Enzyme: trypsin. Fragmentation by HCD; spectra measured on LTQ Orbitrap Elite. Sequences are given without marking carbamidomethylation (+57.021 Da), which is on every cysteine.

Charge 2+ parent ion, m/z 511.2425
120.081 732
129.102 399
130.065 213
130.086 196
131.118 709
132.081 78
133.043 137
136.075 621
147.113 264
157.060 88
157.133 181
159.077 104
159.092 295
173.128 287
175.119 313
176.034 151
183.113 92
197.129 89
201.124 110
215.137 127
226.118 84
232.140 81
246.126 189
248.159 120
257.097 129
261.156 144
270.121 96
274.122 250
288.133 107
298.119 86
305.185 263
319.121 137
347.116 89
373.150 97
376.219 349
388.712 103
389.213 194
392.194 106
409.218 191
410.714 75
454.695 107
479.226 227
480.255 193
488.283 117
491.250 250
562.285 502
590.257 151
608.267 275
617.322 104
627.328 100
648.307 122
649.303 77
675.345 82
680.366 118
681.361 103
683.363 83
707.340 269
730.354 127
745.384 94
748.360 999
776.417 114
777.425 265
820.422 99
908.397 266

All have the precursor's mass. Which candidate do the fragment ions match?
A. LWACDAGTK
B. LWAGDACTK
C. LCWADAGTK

Option C: LCWADAGTK. Matching b and y ions: 8 for A, 5 for B and 11 for C.

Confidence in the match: 99%
Peak labels:
m/z 748.36: y7
m/z 562.29: y6
m/z 129.10: y1-18
m/z 376.22: y4
m/z 159.09: immonium W
m/z 908.40: y8
m/z 147.11: y1
m/z 305.19: y3
m/z 274.12: b2
m/z 491.25: y5
m/z 130.09: y1-17
m/z 246.13: y5^2
m/z 133.04: immonium C(cam)
m/z 730.35: y7-18
m/z 248.16: y2
m/z 454.70: y8^2
m/z 373.15: int(WAD)